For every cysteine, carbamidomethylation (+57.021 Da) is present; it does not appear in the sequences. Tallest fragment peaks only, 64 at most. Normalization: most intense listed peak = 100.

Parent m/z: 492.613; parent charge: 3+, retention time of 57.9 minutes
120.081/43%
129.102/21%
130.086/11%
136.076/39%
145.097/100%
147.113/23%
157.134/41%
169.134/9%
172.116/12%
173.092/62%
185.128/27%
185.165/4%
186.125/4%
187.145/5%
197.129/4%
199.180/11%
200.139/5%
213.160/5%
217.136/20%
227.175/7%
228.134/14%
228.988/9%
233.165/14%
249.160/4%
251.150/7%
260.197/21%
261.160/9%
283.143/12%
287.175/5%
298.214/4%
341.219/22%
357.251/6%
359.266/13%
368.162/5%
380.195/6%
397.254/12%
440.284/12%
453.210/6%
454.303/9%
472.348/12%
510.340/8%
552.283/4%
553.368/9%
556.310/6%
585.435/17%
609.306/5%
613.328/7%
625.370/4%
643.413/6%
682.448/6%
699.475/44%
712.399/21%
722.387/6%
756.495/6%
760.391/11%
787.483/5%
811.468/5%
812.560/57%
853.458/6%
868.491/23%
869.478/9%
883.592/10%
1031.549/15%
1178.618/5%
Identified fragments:
m/z 147.113: y1
m/z 260.197: y2
m/z 397.254: y3
m/z 510.340: y4
m/z 625.370: y5
m/z 712.399: y6
m/z 811.468: y7
m/z 868.491: y8
m/z 1031.549: y9
m/z 1178.618: y10
m/z 185.128: b2
m/z 298.214: b3
m/z 129.102: y1-H2O
m/z 130.086: y1-NH3
m/z 157.134: a2
m/z 368.162: int. FYG
m/z 453.210: int. SDIH
m/z 120.081: immonium F
m/z 136.076: immonium Y
Peptide call: IAIFYGVSDIHLK [near certain]
Modified residues: none
Elemental formula: C71H110N16O18
Monoisotopic mass: 1474.8184 Da
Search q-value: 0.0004
Order not fixed by the main ion series: I1-A2

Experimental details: Sample conditions: organism: Metallosphaera javensis and Candidatus Micrarchaeota ARM-1; material: whole cells; treatment: co-culture with symbiont ARM-1. Proteolysis was carried out with trypsin. Which instrument and fragmentation? Orbitrap Exploris 480 and HCD.